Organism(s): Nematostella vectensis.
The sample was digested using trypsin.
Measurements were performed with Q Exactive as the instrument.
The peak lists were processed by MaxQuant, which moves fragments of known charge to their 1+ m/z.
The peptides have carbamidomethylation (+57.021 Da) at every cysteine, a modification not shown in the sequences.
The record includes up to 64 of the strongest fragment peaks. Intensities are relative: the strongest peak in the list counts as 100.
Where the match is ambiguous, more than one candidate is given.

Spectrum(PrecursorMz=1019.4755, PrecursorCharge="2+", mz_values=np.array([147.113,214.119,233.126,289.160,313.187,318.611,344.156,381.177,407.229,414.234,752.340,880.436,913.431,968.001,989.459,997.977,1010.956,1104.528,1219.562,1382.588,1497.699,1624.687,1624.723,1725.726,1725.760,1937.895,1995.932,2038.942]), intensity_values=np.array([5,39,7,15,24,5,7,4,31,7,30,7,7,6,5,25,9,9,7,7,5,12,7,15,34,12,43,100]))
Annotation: y1 +K 147.113, y3 +PY 407.229, y6 +GCQ 752.340, y7 +K 880.436, y9 +SH 1104.528, y10 +D 1219.562, y14 1624.723, y15 +T 1725.760, b2 +[+43.0058]-GL 214.119, b3 +V 313.187, b4 +T 414.234, parent-NH3²⁺ 1010.956, internal TGGQ 344.156
Assignment: [+43.0058]-GLVTGGQYDSHKGCQPYK
Est. probability: 85%
Alternatives: none found
Mods: carbamylation on the N-terminus | Calculated mass: 2036.9374 Da | Precursor mass error: -0.5 ppm | Cleavages seen: 9 of 17 | Protein: Peptidase C1A papain C-terminal domain-containing protein (NEMVEDRAFT_v1g191860, A7SNX0) | Measured neutral mass: 2036.936 Da